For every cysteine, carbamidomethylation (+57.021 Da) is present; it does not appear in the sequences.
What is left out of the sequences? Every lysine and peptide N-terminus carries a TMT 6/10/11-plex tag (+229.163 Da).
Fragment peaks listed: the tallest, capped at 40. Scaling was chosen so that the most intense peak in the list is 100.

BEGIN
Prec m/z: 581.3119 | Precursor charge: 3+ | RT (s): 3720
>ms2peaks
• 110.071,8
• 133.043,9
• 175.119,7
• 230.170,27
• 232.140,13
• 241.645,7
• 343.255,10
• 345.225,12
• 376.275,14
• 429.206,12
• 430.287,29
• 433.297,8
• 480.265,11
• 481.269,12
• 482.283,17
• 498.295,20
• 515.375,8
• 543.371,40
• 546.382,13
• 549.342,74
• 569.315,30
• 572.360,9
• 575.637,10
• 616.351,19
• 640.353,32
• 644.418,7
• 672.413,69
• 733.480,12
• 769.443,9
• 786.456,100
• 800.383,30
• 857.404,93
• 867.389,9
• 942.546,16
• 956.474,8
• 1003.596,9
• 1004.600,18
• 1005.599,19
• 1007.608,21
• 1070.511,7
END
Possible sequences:
- ISLENVGCASHIGR, near certain, 99%
Modifications: only the fixed ones; Calculated mass: 1740.9144 Da; Error: -0.3 ppm; Explained intensity: 69%; Bonds covered: 13 of 13; Protein: PPM-type phosphatase domain-containing protein (PPM1K, A0ABI7ZDR5); Position in protein: 90-103; Taxon: Felis catus
Assignments:
175.12: y1 +R
232.14: y2 +G
345.23: y3 +I
482.28: y4 +H
241.65: y4^2
569.32: y5 +S
640.35: y6 +A
800.38: y7 +C
857.40: y8 +G
429.21: y8^2
956.47: y9 +V
1070.51: y10 +N
343.26: b1 +I
430.29: b2 +S
543.37: b3 +L
672.41: b4 +E
786.46: b5 +N
942.55: b7 +VG
515.38: a3
644.42: a4
575.64: parent-NH3^3
110.07: immonium H
133.04: immonium C(cam)
230.17: whole tag

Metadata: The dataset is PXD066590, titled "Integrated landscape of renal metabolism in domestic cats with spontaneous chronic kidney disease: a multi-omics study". The biological material was derived from Felis catus. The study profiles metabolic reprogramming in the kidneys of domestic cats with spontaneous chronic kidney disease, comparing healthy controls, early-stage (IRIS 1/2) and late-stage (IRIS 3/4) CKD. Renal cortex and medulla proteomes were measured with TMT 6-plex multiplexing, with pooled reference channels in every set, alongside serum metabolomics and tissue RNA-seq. Recorded for this sample: material: kidney medulla. Protease used: trypsin. MS/MS acquired on Orbitrap Fusion Lumos.